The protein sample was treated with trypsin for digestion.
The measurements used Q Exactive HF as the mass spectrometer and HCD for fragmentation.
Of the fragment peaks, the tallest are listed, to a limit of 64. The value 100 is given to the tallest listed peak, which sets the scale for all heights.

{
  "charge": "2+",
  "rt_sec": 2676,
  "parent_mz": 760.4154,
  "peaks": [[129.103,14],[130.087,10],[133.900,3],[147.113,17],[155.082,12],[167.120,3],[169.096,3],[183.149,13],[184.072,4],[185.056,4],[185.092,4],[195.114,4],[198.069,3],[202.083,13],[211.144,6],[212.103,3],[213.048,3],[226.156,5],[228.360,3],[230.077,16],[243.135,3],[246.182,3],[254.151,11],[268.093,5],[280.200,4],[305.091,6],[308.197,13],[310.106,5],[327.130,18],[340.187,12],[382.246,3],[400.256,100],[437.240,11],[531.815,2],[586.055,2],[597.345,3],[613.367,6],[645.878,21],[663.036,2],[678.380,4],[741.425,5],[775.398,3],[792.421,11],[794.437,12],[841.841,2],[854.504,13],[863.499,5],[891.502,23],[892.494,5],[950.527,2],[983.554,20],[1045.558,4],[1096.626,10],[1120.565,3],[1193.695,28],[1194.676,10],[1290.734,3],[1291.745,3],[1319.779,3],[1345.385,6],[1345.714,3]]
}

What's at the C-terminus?
Lysine, K.

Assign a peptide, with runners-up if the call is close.
NDPPLELQNVPGVK - very strong, 99%

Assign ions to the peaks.
| m/z | ion |
|---|---|
| 400.256 | y4 |
| 1193.695 | y11 |
| 645.878 | y12^2 |
| 983.554 | y9 |
| 327.130 | b3 |
| 147.113 | y1 |
| 230.077 | b2 |
| 129.103 | y1-H2O |
| 183.149 | int PL-CO |
| 854.504 | y8 |
| 308.197 | int PPL |
| 202.083 | a2 |
| 155.082 | int PG |
| 340.187 | int PLE |
| 437.240 | int PPLE |
| 254.151 | int VPG |
| 1096.626 | y10 |
| 130.087 | y1-NH3 |
| 613.367 | y6 |
| 211.144 | int PL |
| 310.106 | b3-NH3 |
| 741.425 | y7 |
| 195.114 | int PP |
| 678.380 | int PPLELQ |
| 1291.745 | y12 M+1 |
| 1290.734 | y12 |
| 167.120 | int PP-CO |
| 1120.565 | b10 |
| 597.345 | y11^2 |
| 382.246 | y4-H2O |
| 246.182 | y2 |
| 243.135 | int LE |
| 213.048 | b2-NH3 |

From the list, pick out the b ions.
b2, b3 and b10.